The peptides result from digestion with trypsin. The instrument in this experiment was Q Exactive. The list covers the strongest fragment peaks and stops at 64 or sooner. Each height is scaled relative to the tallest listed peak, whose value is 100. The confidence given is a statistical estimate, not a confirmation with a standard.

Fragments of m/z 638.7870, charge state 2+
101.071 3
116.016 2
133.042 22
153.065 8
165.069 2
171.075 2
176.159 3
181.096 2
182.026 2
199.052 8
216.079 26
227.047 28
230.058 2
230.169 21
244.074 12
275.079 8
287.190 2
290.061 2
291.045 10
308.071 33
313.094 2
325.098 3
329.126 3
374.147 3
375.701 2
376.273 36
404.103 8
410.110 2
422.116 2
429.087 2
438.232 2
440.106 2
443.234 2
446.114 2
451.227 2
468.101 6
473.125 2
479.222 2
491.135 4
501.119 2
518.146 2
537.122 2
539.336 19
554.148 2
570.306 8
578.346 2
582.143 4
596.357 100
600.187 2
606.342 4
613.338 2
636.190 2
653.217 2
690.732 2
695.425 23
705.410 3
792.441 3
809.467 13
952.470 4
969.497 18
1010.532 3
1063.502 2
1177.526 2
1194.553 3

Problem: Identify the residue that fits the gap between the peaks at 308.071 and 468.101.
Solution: The match is cysteine (C) with carbamidomethylation: gap 160.030, residue mass 160.031.

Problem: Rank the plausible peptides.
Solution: C(cam)M(ox)C(cam)NVGYK(tmt)
Match confidence: confident
Close rivals: none

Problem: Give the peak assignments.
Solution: y1 376.27, y2 539.34, y3 596.36, y4 695.43, y5 809.47, y6 969.50, b2 308.07, b3 468.10, b4 582.14, y3-H2O 578.35, y5-NH3 792.44, y6-NH3 952.47, b2-CH4SO 244.07, b2-H2O 290.06, b3-CH4SO 404.10, b4-CH4SO 518.15, a1 133.04, a3 440.11, a4 554.15, int(C(cam)N) 275.08, int(C(cam)NV) 374.15, int(M(ox)C(cam)N) 422.12, whole tag 230.17

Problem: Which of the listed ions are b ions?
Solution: b2, b3 and b4.